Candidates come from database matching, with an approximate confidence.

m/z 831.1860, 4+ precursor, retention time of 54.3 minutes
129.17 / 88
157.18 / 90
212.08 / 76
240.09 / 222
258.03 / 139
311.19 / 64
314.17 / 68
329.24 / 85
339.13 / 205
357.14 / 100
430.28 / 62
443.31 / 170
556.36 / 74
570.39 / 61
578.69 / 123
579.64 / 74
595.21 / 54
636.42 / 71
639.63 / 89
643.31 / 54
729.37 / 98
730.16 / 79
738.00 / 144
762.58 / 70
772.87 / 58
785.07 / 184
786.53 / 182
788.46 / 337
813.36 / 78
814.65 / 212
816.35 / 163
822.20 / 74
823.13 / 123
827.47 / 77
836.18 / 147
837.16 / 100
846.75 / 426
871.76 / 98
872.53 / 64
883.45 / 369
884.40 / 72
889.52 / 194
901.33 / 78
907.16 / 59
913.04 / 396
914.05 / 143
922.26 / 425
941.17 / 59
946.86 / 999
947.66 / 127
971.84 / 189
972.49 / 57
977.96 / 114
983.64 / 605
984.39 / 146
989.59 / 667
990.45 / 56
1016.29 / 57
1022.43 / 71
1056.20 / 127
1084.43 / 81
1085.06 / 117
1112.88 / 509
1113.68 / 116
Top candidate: (+43.01)-LTVQTAQGQKGPQVTAVNSVDTSTAEAAPPRR
Certainty: fair
Next best: n/a
Precursor neutral mass: 3320.715 Da
Peak assignments:
m/z 636.42: y12++
m/z 729.37: y14++
m/z 786.53: y15++
m/z 836.18: y16++
m/z 871.76: y17++
m/z 922.26: y18++
m/z 971.84: y19++
m/z 1084.43: y21++
m/z 1112.88: y22++
m/z 785.07: y23+++
m/z 846.75: y25+++
m/z 889.52: y26+++
m/z 913.04: y27+++
m/z 946.86: y28+++
m/z 989.59: y29+++
m/z 1022.43: y30+++
m/z 1056.20: y31+++
m/z 258.03: b2
m/z 357.14: b3
m/z 314.17: y2-NH3
m/z 240.09: b2-H2O
m/z 339.13: b3-H2O
m/z 129.17: a1
m/z 157.18: b1 or y1-H2O
m/z 329.24: a3 or b6++
m/z 578.69: b11++ or y11++

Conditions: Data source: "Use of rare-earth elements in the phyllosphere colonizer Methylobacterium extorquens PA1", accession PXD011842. The biological source of the sample is Methylorubrum extorquens PA1. Sample details: strain: PA1; material: bacterial cells. Protease: trypsin. The fragmentation method was HCD, and the measurements were made on Orbitrap Fusion. The fragment scans are low resolution (about ±0.5 m/z).